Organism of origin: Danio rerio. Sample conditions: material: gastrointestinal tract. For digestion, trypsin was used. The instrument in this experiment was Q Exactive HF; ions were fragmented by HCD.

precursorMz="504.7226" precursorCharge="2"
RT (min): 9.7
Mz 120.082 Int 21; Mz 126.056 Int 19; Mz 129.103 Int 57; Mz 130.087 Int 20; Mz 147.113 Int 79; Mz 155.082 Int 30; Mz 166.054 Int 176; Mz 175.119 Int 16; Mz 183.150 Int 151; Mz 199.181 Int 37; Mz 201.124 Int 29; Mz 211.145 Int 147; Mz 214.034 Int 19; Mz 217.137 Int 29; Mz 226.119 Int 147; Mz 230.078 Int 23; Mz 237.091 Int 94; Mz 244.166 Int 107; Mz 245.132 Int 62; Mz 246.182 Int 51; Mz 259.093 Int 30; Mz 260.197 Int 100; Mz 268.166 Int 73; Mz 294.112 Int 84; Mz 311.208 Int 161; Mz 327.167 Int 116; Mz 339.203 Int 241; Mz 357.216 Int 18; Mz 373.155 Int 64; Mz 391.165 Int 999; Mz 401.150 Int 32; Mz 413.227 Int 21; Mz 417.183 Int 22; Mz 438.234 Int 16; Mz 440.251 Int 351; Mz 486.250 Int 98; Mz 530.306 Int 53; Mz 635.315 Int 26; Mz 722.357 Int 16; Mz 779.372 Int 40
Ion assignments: 635.315 -> y5 | 722.357 -> y6 | 779.372 -> y7 | 230.078 -> b2
Top hit: NDGSAERPY (65%)
Observed mass: 1007.431 Da